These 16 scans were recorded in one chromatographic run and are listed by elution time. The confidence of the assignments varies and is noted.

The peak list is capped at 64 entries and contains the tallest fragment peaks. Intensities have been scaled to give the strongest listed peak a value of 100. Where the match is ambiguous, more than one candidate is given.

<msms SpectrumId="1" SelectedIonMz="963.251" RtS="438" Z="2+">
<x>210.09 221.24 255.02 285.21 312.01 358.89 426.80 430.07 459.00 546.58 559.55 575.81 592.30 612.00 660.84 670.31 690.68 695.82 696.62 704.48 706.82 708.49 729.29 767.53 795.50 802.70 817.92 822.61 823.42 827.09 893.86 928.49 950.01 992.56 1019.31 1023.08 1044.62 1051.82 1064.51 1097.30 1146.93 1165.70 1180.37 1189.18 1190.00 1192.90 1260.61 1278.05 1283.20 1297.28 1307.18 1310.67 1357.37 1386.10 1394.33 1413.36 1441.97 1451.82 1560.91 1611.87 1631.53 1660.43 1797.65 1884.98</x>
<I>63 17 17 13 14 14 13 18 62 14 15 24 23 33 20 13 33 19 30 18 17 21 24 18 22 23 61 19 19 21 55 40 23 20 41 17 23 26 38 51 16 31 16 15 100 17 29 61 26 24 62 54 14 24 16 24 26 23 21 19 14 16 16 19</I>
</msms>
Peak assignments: -
ID: unidentified
Precursor neutral mass: 1924.487 Da

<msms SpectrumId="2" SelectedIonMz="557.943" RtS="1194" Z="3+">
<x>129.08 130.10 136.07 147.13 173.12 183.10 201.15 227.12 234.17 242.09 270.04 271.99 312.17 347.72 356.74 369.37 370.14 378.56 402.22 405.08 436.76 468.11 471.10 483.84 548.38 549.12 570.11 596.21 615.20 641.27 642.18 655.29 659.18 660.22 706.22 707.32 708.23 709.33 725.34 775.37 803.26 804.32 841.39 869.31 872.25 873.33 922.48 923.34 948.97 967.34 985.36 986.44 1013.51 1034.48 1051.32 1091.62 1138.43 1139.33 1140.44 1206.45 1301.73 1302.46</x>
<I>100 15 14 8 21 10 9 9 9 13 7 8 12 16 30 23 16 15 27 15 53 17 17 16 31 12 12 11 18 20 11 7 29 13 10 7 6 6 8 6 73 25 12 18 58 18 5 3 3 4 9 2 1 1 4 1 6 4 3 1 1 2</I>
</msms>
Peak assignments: y1 +K (147.13) | y2 +S (234.17) | y6 (706.22) | y7 +P (803.26) | y7^2 (402.22) | y9 +PL (1013.51) | b6 (659.18) | b7^2 +P (378.56) | b8 +L (869.31) | b9^2 +P (483.84) | b10^2 +E (548.38) | y1-H2O (129.08) | b6-H2O (641.27) | b6-H2O isotope (642.18) | b6 isotope (660.22) | y7 isotope (804.32)
ID: QSRGETPLPEEDVSK
Estimated confidence: 0.85
Competing matches: something unlisted, probability 0.15
Formula: C69H114N20O28
Explained intensity: 43%
Precursor neutral mass: 1670.807 Da

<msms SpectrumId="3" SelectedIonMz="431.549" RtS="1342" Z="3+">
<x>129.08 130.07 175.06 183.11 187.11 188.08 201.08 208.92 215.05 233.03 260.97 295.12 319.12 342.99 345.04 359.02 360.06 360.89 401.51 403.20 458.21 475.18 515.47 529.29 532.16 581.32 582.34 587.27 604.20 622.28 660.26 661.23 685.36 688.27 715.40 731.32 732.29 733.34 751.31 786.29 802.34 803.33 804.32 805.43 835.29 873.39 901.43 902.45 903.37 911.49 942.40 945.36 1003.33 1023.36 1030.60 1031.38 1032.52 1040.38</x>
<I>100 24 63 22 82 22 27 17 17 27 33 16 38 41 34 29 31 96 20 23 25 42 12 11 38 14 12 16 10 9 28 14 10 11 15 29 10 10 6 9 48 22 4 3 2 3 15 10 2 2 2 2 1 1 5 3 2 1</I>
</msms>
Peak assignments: y1 +R (175.06) | y3 +VE (403.20) | y4 +E (532.16) | y5 +K (660.26) | y6 +A (731.32) | y7 +A (802.34) | y7^2 (401.51) | y8 +V (901.43) | y9 +E (1030.60) | y10^2 +M (581.32) | b8-NH3 (873.39) | y5 isotope (661.23) | y6 isotope (732.29) | y7 isotope (803.33) | y8 isotope (902.45)
ID: MMEVAAKEVER
Estimated confidence: 0.98
Formula: C53H93N15O18S2
Explained intensity: 28%
Precursor neutral mass: 1291.625 Da

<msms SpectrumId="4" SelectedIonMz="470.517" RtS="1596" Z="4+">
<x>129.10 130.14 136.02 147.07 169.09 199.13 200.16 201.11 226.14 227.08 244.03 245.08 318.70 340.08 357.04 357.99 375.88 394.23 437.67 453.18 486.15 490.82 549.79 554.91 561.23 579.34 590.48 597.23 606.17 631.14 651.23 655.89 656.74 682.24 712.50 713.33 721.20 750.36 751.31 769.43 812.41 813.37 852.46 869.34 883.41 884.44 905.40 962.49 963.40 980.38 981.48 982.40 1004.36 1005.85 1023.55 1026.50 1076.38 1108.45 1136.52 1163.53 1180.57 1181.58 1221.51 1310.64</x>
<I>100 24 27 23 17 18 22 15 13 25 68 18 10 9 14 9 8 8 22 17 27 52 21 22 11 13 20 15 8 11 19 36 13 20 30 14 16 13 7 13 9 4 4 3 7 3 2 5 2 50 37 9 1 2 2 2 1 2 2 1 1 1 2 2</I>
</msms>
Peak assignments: y1 +K (147.07) | y9 (812.41) | y10 +A (883.41) | y11 +P (980.38) | y11^2 (490.82) | y12^2 +K (554.91) | y13^2 +A (590.48) | y13^3 (394.23) | y14 +M (1310.64) | y14^2 (655.89) | y14^3 (437.67) | y15^2 +I (712.50) | y16^2 +I (769.43) | y1-H2O (129.10) | y11-H2O (962.49) | b6-H2O (682.24) | y9 isotope (813.37) | y10 isotope (884.44) | y11-H2O isotope (963.40) | y11 isotope (981.48)
ID: VDQIIMAKPAGGPKAPTGK
Estimated confidence: 0.98
Formula: C83H143N23O24S
Explained intensity: 46%
Precursor neutral mass: 1878.039 Da

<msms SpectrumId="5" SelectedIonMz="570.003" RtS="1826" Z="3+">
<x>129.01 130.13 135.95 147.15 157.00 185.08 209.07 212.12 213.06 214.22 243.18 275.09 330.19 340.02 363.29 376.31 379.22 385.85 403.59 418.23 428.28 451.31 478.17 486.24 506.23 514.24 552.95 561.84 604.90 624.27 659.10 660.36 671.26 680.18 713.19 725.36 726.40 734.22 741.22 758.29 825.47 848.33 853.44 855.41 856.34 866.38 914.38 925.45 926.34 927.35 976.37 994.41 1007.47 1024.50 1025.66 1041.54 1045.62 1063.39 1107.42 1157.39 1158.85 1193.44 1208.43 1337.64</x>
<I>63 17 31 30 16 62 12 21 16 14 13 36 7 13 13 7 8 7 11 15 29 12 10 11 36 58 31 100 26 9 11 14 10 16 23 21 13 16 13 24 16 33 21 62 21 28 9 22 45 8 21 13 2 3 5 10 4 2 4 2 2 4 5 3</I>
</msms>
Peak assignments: y1 +K (147.15) | y2 +K (275.09) | y3 +T (376.31) | y7 (758.29) | y8 +P (855.41) | y8^2 (428.28) | b4 (514.24) | b6 +PN (725.36) | b6^2 (363.29) | b7 +Q (853.44) | b7-H2O^2 (418.23) | a4 (486.24) | a1 or y1-H2O (129.01) | y8 isotope (856.34)
ID: RMIIPNQPPLTATKK
Estimated confidence: 0.95
Formula: C76H134N22O20S
Explained intensity: 33%
Precursor neutral mass: 1706.987 Da

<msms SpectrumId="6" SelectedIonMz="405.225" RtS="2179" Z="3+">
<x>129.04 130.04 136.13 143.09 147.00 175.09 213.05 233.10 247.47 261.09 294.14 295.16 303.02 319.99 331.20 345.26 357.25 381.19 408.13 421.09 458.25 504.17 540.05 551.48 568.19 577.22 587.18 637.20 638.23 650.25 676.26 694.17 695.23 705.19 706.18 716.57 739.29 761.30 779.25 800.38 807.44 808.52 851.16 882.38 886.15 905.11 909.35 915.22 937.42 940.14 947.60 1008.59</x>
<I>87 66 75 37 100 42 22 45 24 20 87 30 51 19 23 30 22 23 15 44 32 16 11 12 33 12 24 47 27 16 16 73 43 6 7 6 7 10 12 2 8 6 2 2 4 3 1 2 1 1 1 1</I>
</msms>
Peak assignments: y1 +K (147.00) | y2 +F (294.14) | y5 +GIL (577.22) | b2 +YR (319.99) | b3 +T (421.09) | b5 +TD (637.20) | b6 +G (694.17) | b7 +I (807.44) | y1-H2O (129.04) | b2-NH3 (303.02) | b4-H2O (504.17) | b6-H2O (676.26) | imm(Y) (136.13) | b6 isotope (695.23)
ID: YRTTDGILFK
Estimated confidence: 0.85
Competing matches: something unlisted, probability 0.15
Formula: C56H88N14O16
Explained intensity: 52%
Precursor neutral mass: 1212.653 Da

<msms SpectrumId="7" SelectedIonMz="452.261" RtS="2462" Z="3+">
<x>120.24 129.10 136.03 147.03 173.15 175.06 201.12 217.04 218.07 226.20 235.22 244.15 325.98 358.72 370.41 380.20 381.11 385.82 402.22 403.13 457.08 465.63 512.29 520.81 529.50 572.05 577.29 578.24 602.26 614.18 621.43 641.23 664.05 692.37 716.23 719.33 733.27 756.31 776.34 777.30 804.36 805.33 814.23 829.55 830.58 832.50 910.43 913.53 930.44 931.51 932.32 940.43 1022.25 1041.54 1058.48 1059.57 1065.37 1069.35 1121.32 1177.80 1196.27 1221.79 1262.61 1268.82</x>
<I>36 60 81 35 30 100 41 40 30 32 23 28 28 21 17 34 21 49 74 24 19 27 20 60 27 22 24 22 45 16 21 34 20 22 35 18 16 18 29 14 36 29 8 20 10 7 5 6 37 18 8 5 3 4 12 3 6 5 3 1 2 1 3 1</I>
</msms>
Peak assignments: -
ID: unidentified
Precursor neutral mass: 1353.761 Da

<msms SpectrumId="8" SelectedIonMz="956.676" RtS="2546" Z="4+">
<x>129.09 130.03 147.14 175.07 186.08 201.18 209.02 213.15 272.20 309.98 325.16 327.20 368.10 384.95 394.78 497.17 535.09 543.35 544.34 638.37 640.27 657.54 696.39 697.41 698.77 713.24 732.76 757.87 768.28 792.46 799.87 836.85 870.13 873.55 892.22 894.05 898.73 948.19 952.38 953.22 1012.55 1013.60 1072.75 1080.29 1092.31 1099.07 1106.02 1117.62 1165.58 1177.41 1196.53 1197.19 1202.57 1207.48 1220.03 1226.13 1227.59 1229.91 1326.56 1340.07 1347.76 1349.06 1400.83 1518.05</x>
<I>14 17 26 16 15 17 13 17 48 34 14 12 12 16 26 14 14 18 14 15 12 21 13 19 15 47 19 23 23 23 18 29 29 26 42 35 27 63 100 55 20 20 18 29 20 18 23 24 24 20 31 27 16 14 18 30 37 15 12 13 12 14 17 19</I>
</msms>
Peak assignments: -
ID: unassigned
Precursor neutral mass: 3822.675 Da

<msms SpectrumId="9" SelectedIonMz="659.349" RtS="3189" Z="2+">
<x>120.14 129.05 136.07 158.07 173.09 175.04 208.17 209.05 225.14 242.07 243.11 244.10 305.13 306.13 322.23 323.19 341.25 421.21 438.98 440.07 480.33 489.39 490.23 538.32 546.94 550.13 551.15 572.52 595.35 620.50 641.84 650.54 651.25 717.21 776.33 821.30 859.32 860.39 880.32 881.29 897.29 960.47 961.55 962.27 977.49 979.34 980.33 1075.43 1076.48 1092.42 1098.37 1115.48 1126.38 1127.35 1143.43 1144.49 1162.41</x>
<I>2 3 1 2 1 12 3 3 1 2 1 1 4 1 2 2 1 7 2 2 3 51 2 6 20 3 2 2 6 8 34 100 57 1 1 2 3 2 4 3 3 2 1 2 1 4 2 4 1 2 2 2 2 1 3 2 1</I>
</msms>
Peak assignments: -
ID: no peptide assigned
Precursor neutral mass: 1316.683 Da

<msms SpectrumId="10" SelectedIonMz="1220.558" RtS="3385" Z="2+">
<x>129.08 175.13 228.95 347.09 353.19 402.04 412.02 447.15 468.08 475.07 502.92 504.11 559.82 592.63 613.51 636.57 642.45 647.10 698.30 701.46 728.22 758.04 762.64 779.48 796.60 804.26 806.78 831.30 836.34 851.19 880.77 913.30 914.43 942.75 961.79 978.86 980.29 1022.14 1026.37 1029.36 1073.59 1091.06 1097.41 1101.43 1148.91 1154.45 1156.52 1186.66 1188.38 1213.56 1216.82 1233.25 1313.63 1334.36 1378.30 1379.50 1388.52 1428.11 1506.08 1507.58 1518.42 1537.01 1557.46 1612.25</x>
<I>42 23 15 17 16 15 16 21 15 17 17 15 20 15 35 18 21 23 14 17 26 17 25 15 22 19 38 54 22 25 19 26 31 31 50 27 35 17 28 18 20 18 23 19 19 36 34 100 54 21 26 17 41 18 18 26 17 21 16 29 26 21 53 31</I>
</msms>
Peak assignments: -
ID: unknown
Precursor neutral mass: 2439.101 Da

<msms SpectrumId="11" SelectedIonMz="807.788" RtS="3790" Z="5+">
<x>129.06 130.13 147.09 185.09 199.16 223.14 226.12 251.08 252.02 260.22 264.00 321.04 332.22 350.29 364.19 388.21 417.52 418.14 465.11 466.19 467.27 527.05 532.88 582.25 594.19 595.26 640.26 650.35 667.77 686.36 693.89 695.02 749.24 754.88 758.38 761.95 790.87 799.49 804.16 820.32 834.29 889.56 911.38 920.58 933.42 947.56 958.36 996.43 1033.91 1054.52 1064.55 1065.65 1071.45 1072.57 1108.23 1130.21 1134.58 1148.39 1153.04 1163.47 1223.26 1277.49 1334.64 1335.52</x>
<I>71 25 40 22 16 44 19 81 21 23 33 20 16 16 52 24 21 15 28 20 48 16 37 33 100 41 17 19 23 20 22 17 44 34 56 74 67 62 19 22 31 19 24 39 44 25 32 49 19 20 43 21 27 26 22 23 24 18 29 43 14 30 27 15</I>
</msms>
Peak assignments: -
ID: not identified
Precursor neutral mass: 4033.904 Da

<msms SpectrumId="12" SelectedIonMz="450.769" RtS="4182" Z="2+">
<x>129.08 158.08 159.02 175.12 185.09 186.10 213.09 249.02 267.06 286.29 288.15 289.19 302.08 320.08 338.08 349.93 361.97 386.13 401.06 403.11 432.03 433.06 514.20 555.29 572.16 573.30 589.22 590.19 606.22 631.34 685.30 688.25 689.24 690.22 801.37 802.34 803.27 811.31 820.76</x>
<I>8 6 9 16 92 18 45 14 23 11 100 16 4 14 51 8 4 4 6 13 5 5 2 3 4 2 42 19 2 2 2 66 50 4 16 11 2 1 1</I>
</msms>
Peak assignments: y1 +R (175.12) | y2 +L (288.15) | y3 +D (403.11) | y4 +W (589.22) | y5 +V (688.25) | y6 +L (801.37) | y6^2 (401.06) | b2 +VL (213.09) | y1-NH3 (158.08) | y3-NH3 (386.13) | y4-NH3 (572.16) | y4-H2O^2 (286.29) | a2 (185.09) | imm(W) (159.02) | y4 isotope (590.19) | y6 isotope (802.34)
ID: VLVWDLR
Estimated confidence: 0.95
Formula: C43H69N11O10
Explained intensity: 66%
Precursor neutral mass: 899.523 Da

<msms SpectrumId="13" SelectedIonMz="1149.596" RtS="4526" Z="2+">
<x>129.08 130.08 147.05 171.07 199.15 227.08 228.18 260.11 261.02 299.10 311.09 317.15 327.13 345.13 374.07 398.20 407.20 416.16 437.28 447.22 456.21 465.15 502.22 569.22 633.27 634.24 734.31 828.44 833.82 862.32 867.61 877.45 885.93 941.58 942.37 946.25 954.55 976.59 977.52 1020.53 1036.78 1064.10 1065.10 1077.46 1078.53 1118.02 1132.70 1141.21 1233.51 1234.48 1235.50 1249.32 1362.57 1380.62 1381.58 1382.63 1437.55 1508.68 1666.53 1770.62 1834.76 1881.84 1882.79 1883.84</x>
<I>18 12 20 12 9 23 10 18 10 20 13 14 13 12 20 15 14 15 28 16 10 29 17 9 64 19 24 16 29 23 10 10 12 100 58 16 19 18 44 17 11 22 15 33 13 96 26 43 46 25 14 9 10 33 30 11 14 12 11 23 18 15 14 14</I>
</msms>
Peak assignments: -
ID: not identified
Precursor neutral mass: 2297.177 Da

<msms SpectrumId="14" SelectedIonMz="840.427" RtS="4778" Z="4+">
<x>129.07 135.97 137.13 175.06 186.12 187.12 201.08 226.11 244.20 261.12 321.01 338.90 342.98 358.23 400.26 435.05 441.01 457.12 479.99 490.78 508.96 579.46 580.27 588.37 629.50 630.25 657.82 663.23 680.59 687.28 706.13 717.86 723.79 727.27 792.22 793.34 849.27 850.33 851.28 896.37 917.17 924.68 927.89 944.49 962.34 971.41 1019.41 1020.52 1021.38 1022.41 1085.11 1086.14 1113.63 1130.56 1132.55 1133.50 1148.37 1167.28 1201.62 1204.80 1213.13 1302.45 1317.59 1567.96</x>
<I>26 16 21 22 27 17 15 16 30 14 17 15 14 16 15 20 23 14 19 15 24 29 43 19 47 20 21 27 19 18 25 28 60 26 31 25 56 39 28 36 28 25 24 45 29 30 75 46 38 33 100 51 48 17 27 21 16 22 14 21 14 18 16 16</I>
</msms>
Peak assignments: -
ID: no confident match
Precursor neutral mass: 3357.679 Da

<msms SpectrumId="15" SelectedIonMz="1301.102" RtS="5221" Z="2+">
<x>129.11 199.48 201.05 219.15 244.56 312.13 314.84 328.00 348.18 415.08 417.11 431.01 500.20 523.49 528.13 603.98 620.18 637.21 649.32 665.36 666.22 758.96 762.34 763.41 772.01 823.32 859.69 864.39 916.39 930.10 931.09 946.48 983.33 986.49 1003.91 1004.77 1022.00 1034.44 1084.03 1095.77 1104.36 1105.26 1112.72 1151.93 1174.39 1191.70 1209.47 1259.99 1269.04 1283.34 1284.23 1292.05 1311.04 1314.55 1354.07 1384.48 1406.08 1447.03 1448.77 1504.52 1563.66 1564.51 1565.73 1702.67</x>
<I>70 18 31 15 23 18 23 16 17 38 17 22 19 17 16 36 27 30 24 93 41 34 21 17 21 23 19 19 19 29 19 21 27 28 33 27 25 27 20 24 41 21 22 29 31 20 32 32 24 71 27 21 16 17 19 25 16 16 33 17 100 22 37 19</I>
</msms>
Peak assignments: -
ID: unassigned
Precursor neutral mass: 2600.189 Da

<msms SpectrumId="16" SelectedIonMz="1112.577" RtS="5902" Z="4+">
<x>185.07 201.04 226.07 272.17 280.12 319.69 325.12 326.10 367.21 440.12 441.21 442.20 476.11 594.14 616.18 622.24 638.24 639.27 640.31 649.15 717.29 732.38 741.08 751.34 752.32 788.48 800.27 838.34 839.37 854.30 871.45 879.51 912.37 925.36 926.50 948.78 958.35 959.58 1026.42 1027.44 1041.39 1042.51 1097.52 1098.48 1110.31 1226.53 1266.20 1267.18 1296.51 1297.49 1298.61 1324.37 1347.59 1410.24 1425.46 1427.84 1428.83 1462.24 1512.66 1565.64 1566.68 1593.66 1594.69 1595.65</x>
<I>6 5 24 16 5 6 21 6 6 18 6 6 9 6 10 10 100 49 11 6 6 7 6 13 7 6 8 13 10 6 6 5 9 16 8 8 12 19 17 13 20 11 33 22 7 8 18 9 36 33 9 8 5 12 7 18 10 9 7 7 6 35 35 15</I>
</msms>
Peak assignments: -
ID: no peptide assigned
Precursor neutral mass: 4446.279 Da

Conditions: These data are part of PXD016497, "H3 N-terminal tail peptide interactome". The sample comes from Xenopus laevis. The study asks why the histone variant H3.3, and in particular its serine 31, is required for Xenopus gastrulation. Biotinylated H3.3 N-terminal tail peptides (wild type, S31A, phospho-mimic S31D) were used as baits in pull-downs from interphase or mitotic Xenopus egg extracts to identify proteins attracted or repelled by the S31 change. The sample: material: egg extract; extract: biotinylated H3.3 N-terminal tail peptide pull-down, streptavidin beads. Cleaved with trypsin. Spectra were recorded on Orbitrap Fusion using HCD fragmentation. Low-resolution MS/MS; allow 0.5 m/z on fragment masses.